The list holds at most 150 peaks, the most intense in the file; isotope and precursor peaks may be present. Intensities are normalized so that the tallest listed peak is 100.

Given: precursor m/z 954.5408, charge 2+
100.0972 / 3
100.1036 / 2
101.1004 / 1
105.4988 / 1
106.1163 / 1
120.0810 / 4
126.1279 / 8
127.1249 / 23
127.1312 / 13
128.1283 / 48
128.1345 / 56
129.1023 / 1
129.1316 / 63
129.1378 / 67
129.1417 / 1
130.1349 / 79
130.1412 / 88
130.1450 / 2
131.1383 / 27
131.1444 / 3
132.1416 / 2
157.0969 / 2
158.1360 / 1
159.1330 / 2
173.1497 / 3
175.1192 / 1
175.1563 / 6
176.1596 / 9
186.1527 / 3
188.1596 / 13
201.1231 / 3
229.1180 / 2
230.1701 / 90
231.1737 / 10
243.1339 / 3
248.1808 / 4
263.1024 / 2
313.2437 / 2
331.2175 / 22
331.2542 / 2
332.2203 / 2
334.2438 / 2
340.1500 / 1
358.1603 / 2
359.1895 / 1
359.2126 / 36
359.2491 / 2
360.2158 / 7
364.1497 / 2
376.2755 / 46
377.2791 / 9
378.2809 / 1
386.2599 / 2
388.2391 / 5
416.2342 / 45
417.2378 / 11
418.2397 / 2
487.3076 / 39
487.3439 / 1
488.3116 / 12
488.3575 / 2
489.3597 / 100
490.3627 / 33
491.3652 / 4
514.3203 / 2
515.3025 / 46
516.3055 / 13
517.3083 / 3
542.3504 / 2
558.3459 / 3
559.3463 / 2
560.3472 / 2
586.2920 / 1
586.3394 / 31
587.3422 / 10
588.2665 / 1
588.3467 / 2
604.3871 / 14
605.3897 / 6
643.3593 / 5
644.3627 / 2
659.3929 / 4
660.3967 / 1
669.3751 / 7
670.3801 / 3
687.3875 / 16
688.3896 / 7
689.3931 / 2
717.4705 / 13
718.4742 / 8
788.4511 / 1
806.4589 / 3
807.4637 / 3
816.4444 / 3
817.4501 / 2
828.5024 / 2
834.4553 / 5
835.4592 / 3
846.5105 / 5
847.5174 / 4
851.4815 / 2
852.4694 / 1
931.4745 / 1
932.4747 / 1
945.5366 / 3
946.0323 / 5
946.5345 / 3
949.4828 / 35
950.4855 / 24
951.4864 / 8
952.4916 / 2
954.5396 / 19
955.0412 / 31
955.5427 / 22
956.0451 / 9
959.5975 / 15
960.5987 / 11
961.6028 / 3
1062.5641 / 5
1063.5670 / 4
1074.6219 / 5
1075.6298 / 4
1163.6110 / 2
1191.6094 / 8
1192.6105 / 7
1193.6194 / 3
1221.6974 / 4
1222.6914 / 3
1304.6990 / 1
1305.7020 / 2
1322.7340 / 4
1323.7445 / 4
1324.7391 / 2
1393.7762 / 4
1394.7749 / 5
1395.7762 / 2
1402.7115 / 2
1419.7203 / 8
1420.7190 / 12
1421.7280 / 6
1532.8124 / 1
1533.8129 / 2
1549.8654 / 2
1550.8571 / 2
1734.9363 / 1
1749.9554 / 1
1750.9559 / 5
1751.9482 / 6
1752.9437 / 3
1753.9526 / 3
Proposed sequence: (tmt)-EGVATFDLELDLK(tmt), probability 99%
Error: +0.7 ppm | Protein match: Immunoglobulin-like and fibronectin type III domain-containing protein 1 (Igfn1, Q3KNY0) | Location: 386-398 | Measured neutral mass: 1907.067 Da | Order not shown by the fragments: none
Matched peaks: 489.3597 -> y2; 230.1701 -> intact tag; 130.1412 -> tag reporter; 130.1349 -> tag reporter; 129.1378 -> tag reporter; 129.1316 -> tag reporter; 128.1345 -> tag reporter; 128.1283 -> tag reporter; 515.3025 -> b3; 376.2755 -> y1; 416.2342 -> b2; 487.3076 -> a3; 359.2126 -> b1; 949.4828 -> b7; 490.3627 -> y2 iso1; 586.3394 -> b4; 955.0412 -> precursor++ iso1; 131.1383 -> tag reporter; 950.4855 -> b7 iso1; 127.1249 -> tag reporter; 955.5427 -> precursor++ iso2; 331.2175 -> a1; 954.5396 -> precursor++; 687.3875 -> b5; 959.5975 -> y6; 604.3871 -> y3; 717.4705 -> y4; 516.3055 -> b3 iso1; 127.1312 -> tag reporter; 1420.7190 -> b11 iso1; 488.3116 -> a3 iso1; 960.5987 -> y6 iso1; 417.2378 -> b2 iso1; 587.3422 -> b4 iso1; 231.1737 -> intact tag iso1; 377.2791 -> y1 iso1; 956.0451 -> precursor++ iso3; 718.4742 -> y4 iso1; 1419.7203 -> b11; 126.1279 -> tag reporter; 1191.6094 -> b9; 951.4864 -> b7 iso2; 360.2158 -> b1 iso1; 688.3896 -> b5 iso1; 1192.6105 -> b9 iso1; 669.3751 -> b5-H2O; 605.3897 -> y3 iso1; 1421.7280 -> b11 iso2; 1062.5641 -> b8; 834.4553 -> b6; 1394.7749 -> y10 iso1; 846.5105 -> y5; 1074.6219 -> y7; 946.0323 -> precursor-NH3++; 388.2391 -> a2; 1393.7762 -> y10; 491.3652 -> y2 iso2; 847.5174 -> y5 iso1; 659.3929 -> a5; 1063.5670 -> b8 iso1; 120.0810 -> Imm-F; 1322.7340 -> y9; 1221.6974 -> y8; 1323.7445 -> y9 iso1; 1075.6298 -> y7 iso1; 558.3459 -> a4; 131.1444 -> tag reporter; 945.5366 -> precursor-H2O++; 816.4444 -> b6-H2O; 243.1339 -> internal LE; 670.3801 -> b5-H2O iso1; 806.4589 -> a6; 517.3083 -> b3 iso2; 946.5345 -> precursor-NH3++ iso1; 835.4592 -> b6 iso1; 961.6028 -> y6 iso2; 1193.6194 -> b9 iso2; 1222.6914 -> y8 iso1; 201.1231 -> internal DL-CO; 807.4637 -> a6 iso1; 1549.8654 -> y12; 358.1603 -> internal DLE; 689.3931 -> b5 iso2; 588.3467 -> b4 iso2; 1324.7391 -> y9 iso2; 1395.7762 -> y10 iso2; 828.5024 -> y5-H2O; 418.2397 -> b2 iso2; 229.1180 -> internal DL; 1305.7020 -> y9-NH3; 332.2203 -> a1 iso1; 364.1497 -> internal TFD; 1550.8571 -> y12 iso1; 359.2491 -> y1-NH3; 817.4501 -> b6-H2O iso1; 157.0969 -> internal GV; 263.1024 -> internal FD; 132.1416 -> tag reporter iso1; 559.3463 -> a4 iso1; 1163.6110 -> a9; 952.4916 -> b7 iso3; 130.1450 -> tag reporter; 931.4745 -> b7-H2O; 129.1417 -> tag reporter; 660.3967 -> a5 iso1; 932.4747 -> b7-H2O iso1; 1532.8124 -> b12; 129.1023 -> internal GV-CO; 378.2809 -> y1 iso2; 1304.6990 -> b10; 340.1500 -> internal DLE-H2O

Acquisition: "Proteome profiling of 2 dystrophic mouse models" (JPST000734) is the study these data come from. This one is from Mus musculus. Experimental condition: strain: C57BL/6 background; material: tibialis anterior muscle; health: mixed: healthy and Duchenne muscular dystrophy models; time: 16 weeks of age; multiplexed genotypes: wild type, mdx, mdx52 (3 mice each); fraction: IEF fraction 14. enzyme=trypsin. Spectra were recorded on Q Exactive using HCD fragmentation.